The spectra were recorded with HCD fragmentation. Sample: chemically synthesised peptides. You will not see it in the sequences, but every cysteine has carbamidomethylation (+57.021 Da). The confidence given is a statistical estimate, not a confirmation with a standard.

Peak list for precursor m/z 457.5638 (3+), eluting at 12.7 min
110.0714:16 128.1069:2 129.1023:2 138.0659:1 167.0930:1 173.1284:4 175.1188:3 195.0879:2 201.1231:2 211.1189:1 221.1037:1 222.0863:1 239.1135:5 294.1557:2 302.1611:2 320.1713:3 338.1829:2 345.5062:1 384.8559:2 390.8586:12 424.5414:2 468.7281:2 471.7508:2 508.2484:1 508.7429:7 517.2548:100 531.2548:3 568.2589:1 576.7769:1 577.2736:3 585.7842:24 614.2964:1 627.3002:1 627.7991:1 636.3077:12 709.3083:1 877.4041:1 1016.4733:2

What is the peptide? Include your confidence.
* VTHPARCTLCR 0.99

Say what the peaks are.
mz,ion
110.07,immonium H
173.13,a2
175.12,y1
201.12,b2
211.12,int. TH-CO
221.10,int. TH-H2O
239.11,int. TH
320.17,b3-H2O
338.18,b3
390.86,y9^3+
424.54,y10^3+
468.73,y7^2+
508.25,y8-H2O^2+
508.74,y8-NH3^2+
517.25,y8^2+
576.78,y9-H2O^2+
577.27,y9-NH3^2+
585.78,y9^2+
627.30,y10-H2O^2+
627.80,y10-NH3^2+
636.31,y10^2+
709.31,y5
1016.47,y8-NH3